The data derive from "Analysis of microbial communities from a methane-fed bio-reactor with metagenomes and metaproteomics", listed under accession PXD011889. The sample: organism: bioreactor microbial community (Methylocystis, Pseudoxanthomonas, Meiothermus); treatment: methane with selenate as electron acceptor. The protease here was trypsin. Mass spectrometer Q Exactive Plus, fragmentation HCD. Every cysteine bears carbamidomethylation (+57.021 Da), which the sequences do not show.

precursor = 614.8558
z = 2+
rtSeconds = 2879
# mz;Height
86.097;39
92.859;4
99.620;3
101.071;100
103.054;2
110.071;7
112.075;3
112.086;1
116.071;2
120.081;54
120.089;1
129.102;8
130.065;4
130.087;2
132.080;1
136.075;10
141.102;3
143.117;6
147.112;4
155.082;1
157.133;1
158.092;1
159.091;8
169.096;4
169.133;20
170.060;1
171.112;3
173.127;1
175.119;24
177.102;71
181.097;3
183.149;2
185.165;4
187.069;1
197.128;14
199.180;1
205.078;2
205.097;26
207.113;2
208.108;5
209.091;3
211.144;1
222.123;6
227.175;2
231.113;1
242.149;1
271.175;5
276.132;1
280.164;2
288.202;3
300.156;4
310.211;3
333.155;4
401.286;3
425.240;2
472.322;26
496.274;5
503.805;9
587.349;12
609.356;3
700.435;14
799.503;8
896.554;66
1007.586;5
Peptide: GFQPVLDAIIR (0.50); or GFQPVIDAIIR (0.50)
The I/L forms fit the peaks equally well.
Observed mass: 1227.697 Da
Fragment ions (best match): {"Imm-L/I": 86.10, "Imm-Q": 101.07, "Imm-R-NH3": 112.09, "Imm-F": 120.08, "y1-NH3": 158.09, "internal-PV-CO": 169.13, "y1": 175.12, "a2": 177.10, "internal-DA": 187.07, "internal-PV": 197.13, "internal-II-CO": 199.18, "b2": 205.10, "internal-II": 227.18, "y2-NH3": 271.18, "internal-FQ": 276.13, "y2": 288.20, "internal-LDA": 300.16, "internal-PVL": 310.21, "b3": 333.16, "y3": 401.29, "internal-PVLD": 425.24, "y4": 472.32, "internal-PVLDA": 496.27, "y9-H2O²⁺": 503.81, "y5": 587.35, "internal-PVLDAI": 609.36, "y6": 700.44, "y7": 799.50, "y8": 896.55, "y9-NH3": 1007.59}